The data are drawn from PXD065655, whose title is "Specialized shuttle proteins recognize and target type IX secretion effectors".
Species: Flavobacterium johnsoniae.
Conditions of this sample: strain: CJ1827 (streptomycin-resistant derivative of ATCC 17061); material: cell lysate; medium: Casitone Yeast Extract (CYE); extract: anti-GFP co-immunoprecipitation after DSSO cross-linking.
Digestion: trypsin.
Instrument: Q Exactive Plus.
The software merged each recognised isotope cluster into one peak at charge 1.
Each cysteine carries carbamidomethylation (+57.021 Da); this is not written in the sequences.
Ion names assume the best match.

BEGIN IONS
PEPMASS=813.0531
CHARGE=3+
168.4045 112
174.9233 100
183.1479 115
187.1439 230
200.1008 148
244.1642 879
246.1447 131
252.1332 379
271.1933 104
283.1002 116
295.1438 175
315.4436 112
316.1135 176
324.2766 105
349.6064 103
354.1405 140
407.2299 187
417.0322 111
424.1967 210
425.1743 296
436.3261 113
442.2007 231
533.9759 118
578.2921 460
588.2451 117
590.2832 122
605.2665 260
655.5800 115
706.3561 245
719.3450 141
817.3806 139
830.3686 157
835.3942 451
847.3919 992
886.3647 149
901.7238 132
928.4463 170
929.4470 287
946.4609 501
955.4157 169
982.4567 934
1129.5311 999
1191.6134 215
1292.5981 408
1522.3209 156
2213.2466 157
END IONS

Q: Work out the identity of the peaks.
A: y2 244.16, y3 407.23, y5 578.29, y6 706.36, y7 835.39, y8 982.46, y9 1129.53, y10 1292.60, b4 442.20, b5 605.27, b7 847.39, b8 946.46, y7-H2O 817.38, b3-NH3 354.14, b4-H2O 424.20, b4-NH3 425.17, b5-NH3 588.25, b7-NH3 830.37, b8-H2O 928.45, b8-NH3 929.45, QA internal 200.10, FF internal 295.14

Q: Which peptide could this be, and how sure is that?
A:
1. QNQAYIEVAQYFFEQGNYPK	secure, 99%

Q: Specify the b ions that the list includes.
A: b4, b5, b7 and b8.

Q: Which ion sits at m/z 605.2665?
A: The peak at m/z 605.2665 belongs to b5, i.e. the first 5 residues (QNQAY), charge 1+.

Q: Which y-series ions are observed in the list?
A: y2, y3, y5, y6, y7, y8, y9 and y10.